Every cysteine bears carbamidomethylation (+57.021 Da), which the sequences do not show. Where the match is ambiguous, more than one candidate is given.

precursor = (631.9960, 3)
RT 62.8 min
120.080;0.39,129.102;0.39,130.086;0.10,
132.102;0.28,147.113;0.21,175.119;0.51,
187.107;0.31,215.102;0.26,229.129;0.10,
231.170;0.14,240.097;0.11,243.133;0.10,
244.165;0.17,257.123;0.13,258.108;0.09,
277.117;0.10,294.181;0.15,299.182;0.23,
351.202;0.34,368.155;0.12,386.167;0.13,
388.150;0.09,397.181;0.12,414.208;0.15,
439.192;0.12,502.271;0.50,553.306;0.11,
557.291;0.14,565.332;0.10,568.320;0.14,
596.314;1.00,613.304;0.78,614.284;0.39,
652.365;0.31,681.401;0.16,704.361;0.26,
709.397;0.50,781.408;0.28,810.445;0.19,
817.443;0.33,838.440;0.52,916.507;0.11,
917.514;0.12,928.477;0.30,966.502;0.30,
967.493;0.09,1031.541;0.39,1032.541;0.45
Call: [Carbamyl]-VRPAELEQFESTIGFK
Conf.: 99%
Formula: C85H132N22O27
Precursor error: +1.6 ppm
Intensity explained: 50%
Bond coverage: 11 of 15
Organism: Homo sapiens
Neutral mass: 1892.966 Da
Residues whose order the peaks leave open: V1-R2, P3-E5, T12-I13
Identified fragments: imm. F = 120.080; y1-18 = 129.102; y1-17 = 130.086; y1 = 147.113; internal EQ-18 = 240.097; internal EL = 243.133; internal EQ = 258.108; internal FE = 277.117; y2 = 294.181; b2 = 299.182; y3 = 351.202; b9^2+ = 557.291; y5 = 565.332; a5 = 568.320; b5 = 596.314; y6 = 652.365; a6 = 681.401; b6 = 709.397; y7 = 781.408; a7 = 810.445; b7 = 838.440; y8 = 928.477; b8 = 966.502

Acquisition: The biological source of the sample is Homo sapiens. The sample: clinical group: histologically normal; time: fetal; material: testis; extract: basic reversed-phase peptide fractionation; method: basic reversed-phase fractionation, LTQ Orbitrap Elite; fraction: 09. Peptides were generated by digestion with trypsin. Method used for fragmentation: HCD.